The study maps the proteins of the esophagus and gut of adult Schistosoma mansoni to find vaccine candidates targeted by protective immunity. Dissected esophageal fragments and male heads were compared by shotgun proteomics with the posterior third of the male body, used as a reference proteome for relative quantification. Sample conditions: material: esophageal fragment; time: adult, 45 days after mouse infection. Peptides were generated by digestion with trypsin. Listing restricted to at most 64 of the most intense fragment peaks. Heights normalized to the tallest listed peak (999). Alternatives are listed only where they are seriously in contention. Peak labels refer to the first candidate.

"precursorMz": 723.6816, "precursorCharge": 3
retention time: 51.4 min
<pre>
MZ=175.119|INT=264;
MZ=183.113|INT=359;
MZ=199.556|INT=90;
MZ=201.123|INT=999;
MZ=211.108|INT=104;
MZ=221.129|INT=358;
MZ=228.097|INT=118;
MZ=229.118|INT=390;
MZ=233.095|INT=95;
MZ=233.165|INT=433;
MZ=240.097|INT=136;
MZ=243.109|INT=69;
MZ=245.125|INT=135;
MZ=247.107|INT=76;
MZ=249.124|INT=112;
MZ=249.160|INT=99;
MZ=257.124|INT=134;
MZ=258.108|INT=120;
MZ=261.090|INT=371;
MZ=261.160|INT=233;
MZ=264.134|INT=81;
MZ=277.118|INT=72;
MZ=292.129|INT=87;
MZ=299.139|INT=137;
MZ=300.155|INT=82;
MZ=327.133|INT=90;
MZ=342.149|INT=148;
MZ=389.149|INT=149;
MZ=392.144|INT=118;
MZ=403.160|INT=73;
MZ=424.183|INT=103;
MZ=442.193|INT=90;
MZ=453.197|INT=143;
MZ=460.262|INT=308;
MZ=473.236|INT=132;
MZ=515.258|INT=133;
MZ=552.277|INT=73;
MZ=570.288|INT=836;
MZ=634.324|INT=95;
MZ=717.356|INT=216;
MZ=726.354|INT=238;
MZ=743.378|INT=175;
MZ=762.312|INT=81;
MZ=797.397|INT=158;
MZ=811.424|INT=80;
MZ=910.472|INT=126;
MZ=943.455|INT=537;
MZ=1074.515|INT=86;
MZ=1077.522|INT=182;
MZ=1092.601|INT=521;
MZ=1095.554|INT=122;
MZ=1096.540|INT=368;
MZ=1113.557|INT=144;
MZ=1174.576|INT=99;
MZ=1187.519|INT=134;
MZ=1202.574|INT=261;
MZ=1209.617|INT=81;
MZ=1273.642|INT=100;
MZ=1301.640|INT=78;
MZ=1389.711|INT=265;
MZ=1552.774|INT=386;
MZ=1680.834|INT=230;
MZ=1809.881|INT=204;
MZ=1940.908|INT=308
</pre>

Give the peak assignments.
| m/z | ion |
|---|---|
| 175.12 | y1 +R |
| 460.26 | y3 +RE |
| 743.38 | y6 +PAD |
| 1113.56 | y10 |
| 1389.71 | y12 +YI |
| 1552.77 | y13 +Y |
| 1680.83 | y14 +Q |
| 1809.88 | y15 +E |
| 1940.91 | y16 +M |
| 229.12 | b2 +EV |
| 726.35 | y6-NH3 |
| 797.40 | y7-NH3 |
| 910.47 | y8-NH3 |
| 1095.55 | y10-H2O |
| 1096.54 | y10-NH3 |
| 1209.62 | y11-NH3 |
| 211.11 | b2-H2O |
| 342.15 | b3-H2O |
| 762.31 | b6-H2O |
| 201.12 | a2 |
| 300.16 | IGE internal |
| 389.15 | MEQ internal |

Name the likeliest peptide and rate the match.
1. EVMEQYYIGEIAPADRER - almost certain
Likely co-fragmented peptide: LFEDPEFPPNDK (2+), giving b2 261.16, y4 473.24, y5 570.29, y6 717.36, y8 943.46, y10 1187.52